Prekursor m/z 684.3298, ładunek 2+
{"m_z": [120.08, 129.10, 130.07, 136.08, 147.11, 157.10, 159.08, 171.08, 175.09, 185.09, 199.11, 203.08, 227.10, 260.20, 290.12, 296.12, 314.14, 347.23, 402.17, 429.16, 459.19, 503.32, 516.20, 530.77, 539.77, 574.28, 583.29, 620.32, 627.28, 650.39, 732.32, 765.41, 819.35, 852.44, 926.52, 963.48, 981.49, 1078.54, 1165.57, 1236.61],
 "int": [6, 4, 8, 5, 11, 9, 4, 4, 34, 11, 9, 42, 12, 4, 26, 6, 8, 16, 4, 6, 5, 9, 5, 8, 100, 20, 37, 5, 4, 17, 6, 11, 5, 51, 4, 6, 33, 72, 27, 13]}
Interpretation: MASPESDFGVSLK, confident, 99%
Mods: none | Calculated mass: 1366.6439 Da | Precursor mass error: +0.9 ppm | Matched intensity: 90% | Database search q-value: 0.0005 | Protein match: AHNAK nucleoprotein (Ahnak, A0ABK0LFP9) | Protein positions: 5345-5357 | Species: Rattus norvegicus | Observed mass: 1366.645 Da | Residues the ladder does not order: G9-V10
Interpreted peaks: 147.11 is y1; 260.20 is y2; 347.23 is y3; 503.32 is y5; 650.39 is y6; 765.41 is y7; 852.44 is y8; 981.49 is y9; 1078.54 is y10; 539.77 is y10(2+); 1165.57 is y11; 583.29 is y11(2+); 1236.61 is y12; 203.08 is b2; 290.12 is b3; 129.10 is y1-H2O; 963.48 is y9-H2O; 530.77 is y10-H2O(2+); 574.28 is y11-H2O(2+); 175.09 is a2; 157.10 is int(GV); 159.08 is int(AS); 185.09 is int(SP); 199.11 is int(PE-CO); 227.10 is int(PE); 429.16 is int(PESD); 120.08 is immonium F

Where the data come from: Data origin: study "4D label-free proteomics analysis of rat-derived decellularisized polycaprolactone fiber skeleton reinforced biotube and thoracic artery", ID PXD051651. The sample comes from Rattus norvegicus. Decellularized scaffolds trypsin-digested; peptides separated on EASY-nLC 1000 nano-UHPLC, NSI ionization, analysed label-free (4D) on Orbitrap Exploris 480. Sample details: material: decellularized polycaprolactone fiber reinforced biotube. Protein digestion was performed with trypsin. Precursor fragmentation: HCD.